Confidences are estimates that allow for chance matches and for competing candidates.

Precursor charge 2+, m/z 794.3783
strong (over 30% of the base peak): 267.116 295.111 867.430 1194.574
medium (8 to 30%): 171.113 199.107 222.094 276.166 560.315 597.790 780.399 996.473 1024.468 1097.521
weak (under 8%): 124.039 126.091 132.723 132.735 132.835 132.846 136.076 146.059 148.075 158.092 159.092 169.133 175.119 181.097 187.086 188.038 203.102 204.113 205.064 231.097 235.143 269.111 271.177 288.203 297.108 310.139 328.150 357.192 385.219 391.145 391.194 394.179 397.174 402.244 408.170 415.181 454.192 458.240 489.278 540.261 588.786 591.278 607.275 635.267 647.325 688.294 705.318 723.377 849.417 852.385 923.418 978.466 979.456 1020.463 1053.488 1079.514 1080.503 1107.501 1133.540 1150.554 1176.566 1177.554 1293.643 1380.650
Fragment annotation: y1 +R (175.12); y2 +L (288.20); y3 +N (402.24); y4 +S (489.28); y5 +A (560.32); y6 +Y (723.38); y7 +G (780.40); y8 +S (867.43); y9 +E (996.47); y10 +T (1097.52); y11 +P (1194.57); y11²⁺ (597.79); y12 +V (1293.64); y12²⁺ (647.33); b2 +MY (295.11); b3 +V (394.18); y1-NH3 (158.09); y2-NH3 (271.18); y3-NH3 (385.22); y8-H2O (849.42); y9-H2O (978.47); y9-NH3 (979.46); y10-H2O (1079.51); y10-NH3 (1080.50); y10-H2O²⁺ (540.26); y11-H2O (1176.57); y11-NH3 (1177.55); y11-H2O²⁺ (588.79); a2 (267.12); int PT-CO (171.11); int PT-H2O (181.10); int PT (199.11); int TE-CO (203.10); int TE (231.10); int PTE-H2O (310.14); int PTE (328.15); int PTES (415.18); int PTESGY (635.27); Imm-Y (136.08)
Sequence: MYVPTESGYASNLR
Est. probability: 99%
Mods: none
Formula: C69H106N18O23S
Precursor mass error: +1.4 ppm
Share of listed intensity explained: 80%
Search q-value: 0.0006
Protein: Larval serum protein 2 (Lsp2, Q24388)
Position in protein: 287-300
Species: Drosophila melanogaster
Precursor neutral mass: 1586.742 Da
Specificity: one end was not made by the enzyme

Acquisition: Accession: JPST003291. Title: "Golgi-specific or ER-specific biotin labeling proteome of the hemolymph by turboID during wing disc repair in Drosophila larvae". The specimen is from Drosophila melanogaster. Conditions of this sample: material: larval hemolymph; genotype: fat body Mgat2-V5-TurboID (Golgi-targeted); treatment: wing disc ablation. Protein cleavage by trypsin. The measurements used Q Exactive as the mass spectrometer and HCD for fragmentation.